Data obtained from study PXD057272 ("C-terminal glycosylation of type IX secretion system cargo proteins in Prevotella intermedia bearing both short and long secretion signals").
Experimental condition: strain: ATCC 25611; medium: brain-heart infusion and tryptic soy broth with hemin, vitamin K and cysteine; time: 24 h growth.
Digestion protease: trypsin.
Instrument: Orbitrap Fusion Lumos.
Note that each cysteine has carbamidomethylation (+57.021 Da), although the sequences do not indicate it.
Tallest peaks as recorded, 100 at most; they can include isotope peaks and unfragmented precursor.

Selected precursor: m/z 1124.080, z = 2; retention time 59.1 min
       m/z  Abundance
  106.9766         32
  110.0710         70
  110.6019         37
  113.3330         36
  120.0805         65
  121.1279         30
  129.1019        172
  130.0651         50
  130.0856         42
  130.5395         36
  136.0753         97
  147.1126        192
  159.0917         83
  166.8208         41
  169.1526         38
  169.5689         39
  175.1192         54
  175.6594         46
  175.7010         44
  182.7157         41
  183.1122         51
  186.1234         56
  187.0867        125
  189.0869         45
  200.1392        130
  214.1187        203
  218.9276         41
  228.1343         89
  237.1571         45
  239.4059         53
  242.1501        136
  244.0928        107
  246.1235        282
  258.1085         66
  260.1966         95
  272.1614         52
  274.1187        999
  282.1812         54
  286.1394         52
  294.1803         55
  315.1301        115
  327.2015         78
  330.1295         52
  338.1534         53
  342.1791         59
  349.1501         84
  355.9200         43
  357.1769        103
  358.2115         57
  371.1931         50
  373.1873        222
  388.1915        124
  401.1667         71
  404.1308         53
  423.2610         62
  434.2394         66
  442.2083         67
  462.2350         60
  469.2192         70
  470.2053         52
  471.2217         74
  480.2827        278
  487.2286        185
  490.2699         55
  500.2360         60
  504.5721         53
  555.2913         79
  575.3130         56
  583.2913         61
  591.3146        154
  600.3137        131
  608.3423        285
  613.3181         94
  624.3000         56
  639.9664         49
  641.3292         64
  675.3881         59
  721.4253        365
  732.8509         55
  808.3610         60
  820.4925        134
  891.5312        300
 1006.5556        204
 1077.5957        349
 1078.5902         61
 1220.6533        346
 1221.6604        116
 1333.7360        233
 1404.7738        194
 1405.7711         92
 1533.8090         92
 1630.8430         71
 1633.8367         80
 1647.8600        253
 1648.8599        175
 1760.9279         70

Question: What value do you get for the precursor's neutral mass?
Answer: (m/z − 1.00728) × 2 = 2246.145 Da.

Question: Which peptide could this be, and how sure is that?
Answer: SWVNINEALE(me)ADAVIQGYIK
Match confidence: fairly confident, 90%
Close rivals: none

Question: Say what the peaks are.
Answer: 129.10 is y(1)-H2O+, 130.09 is y(1)-NH3+, 136.08 is immonium Y, 147.11 is y(1)+, 159.09 is immonium W, 186.12 is VN-CO internal, 200.14 is NI-CO internal, 214.12 is VN internal, 228.13 is NI internal, 242.15 is IQ internal, 244.09 is NE internal, 246.12 is a(2)+, 258.11 is ADA internal, 260.20 is y(2)+, 274.12 is b(2)+, 286.14 is DAV internal, 315.13 is NEA internal, 327.20 is VNI internal, 330.13 is E(me)AD internal, 342.18 is NIN internal, 349.15 is QGY internal, 357.18 is INE internal, 373.19 is b(3)+, 401.17 is E(me)ADA internal, 423.26 is y(3)+, 462.24 is IQGY internal, 469.22 is b(4)-H2O+, 470.21 is b(4)-NH3+, 471.22 is NINE internal, 480.28 is y(4)+, 487.23 is b(4)+, 583.29 is b(5)-NH3+, 591.31 is y(5)-NH3+, 600.31 is b(5)+, 608.34 is y(5)+, 721.43 is y(6)+, 820.49 is y(7)+, 891.53 is y(8)+, 1006.56 is y(9)+, 1077.60 is y(10)+, 1078.59 is y(10)+ iso1, 1220.65 is y(11)+, 1221.66 is y(11)+ iso1, 1333.74 is y(12)+, 1404.77 is y(13)+, 1405.77 is y(13)+ iso1, 1533.81 is y(14)+, 1630.84 is y(15)-NH3+, 1647.86 is y(15)+, 1648.86 is y(15)+ iso1

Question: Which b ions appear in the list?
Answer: b2, b3, b4 and b5.

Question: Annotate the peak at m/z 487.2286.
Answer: Peak at m/z 487.2286, assigned b(4)+: the first 4 residues (SWVN), charge 1+.

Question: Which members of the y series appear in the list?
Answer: y1, y2, y3, y4, y5, y6, y7, y8, y9, y10, y11, y12, y13, y14 and y15.

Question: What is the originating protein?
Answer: Small ribosomal subunit protein bS1 (hbp, Q8VUE2), residues 115 to 134; number of other genes with the same peptide: 3.